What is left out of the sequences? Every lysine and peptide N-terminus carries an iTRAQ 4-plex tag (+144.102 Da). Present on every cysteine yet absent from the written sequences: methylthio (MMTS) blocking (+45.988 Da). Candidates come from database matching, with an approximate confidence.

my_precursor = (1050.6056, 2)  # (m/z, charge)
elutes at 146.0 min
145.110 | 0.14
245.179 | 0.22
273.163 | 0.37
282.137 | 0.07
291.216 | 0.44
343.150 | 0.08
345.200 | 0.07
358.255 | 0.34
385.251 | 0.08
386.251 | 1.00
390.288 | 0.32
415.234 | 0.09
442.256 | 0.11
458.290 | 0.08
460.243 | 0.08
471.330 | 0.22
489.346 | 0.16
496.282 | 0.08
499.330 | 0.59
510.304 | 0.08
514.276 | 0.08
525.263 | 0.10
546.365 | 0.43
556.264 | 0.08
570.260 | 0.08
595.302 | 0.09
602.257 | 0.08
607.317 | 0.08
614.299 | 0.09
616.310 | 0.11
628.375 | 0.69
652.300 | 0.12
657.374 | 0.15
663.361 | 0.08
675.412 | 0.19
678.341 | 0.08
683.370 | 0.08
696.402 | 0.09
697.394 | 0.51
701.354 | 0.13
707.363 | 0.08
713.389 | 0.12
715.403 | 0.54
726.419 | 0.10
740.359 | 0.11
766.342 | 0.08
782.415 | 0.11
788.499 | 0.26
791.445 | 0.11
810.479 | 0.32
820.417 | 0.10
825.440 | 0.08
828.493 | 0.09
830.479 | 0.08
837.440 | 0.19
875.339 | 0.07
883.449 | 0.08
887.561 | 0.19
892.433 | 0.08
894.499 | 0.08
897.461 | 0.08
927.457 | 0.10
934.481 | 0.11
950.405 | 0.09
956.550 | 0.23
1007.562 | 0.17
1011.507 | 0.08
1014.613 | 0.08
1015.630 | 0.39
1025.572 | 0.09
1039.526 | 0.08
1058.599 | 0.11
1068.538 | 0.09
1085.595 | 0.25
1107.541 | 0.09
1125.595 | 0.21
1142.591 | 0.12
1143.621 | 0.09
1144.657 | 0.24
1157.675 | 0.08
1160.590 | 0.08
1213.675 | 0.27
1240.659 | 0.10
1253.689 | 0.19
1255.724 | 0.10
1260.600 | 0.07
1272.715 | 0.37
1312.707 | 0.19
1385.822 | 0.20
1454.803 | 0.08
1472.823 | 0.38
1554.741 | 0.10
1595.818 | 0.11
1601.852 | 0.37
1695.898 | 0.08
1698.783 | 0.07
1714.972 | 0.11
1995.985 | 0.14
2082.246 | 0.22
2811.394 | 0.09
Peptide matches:
#1 GALLESIQEGAVLEGVVK [99%]
Modified residues: only the fixed ones | Chemical formula: C88[13C]6H162N22[15N]2O29 | Theoretical neutral mass: 2099.2082 Da | Precursor mass error: -5.5 ppm | Bond coverage: 16 of 17 | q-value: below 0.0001 | From protein: 30S ribosomal protein S1 (DN052_02460, A0A2W1K5E4) | Protein positions: 192-209 | Organism: Acidithiobacillus ferrooxidans | Residues whose order the peaks leave open: G1-A2
Peak labels:
b3	386.251
b5	628.375
b4	499.330
b6	715.403
b6-H2O	697.394
y1	291.216
y4	546.365
y9	1015.630
y13	1472.823
b2	273.163
y11	1272.715
y14	1601.852
a3	358.255
b7-H2O	810.479
y2	390.288
b11	1213.675
y6	788.499
b9	1085.595
y10	1144.657
b8	956.550
b10-NH3	1125.595
y12	1385.822
y5	675.412
b12	1312.707
y7	887.561
y3	489.346
whole tag	145.110
b10	1142.591
y15	1714.972
y11-NH3	1255.724
b7	828.493
y13-H2O	1454.803

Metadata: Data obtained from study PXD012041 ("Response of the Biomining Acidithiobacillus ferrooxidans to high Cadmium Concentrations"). The analysed material came from Acidithiobacillus ferrooxidans ATCC 53993. Sample conditions: strain: ATCC 53993; material: cells; itraq mix: control (114), adapted to 100 mM CdSO4 (115), 60 min shock in 75 mM CdSO4 (116). Digestion: trypsin. Instrument = TripleTOF 5600.